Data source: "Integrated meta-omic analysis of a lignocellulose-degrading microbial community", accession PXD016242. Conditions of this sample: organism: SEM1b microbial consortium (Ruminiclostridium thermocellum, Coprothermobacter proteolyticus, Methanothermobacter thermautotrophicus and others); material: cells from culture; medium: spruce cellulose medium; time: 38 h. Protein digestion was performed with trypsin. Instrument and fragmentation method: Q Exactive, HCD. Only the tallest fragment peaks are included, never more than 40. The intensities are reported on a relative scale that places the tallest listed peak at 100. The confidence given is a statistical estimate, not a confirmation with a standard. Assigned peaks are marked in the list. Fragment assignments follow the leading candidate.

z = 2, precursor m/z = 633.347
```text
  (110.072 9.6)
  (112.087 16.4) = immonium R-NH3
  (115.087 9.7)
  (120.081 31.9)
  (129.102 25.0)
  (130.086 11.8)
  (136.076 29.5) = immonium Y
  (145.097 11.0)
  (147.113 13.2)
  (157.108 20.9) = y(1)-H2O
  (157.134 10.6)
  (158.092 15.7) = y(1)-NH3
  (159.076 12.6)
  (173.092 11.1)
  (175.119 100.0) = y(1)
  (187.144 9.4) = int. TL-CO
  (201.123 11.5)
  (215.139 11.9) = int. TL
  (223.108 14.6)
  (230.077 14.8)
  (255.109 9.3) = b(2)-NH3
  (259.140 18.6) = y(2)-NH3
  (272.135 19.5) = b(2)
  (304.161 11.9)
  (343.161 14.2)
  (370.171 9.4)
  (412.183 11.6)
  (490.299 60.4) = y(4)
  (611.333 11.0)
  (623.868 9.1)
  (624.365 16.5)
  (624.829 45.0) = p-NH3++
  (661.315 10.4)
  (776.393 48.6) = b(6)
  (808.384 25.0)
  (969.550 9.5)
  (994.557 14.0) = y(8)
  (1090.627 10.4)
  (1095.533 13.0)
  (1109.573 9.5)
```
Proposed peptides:
#1 RDLIYDTLTR 0.90
Mods: none
Elemental formula: C55H92N16O18
Explained intensity: 55%
Bonds covered: 3 of 9
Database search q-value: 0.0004
Neutral mass: 1264.679 Da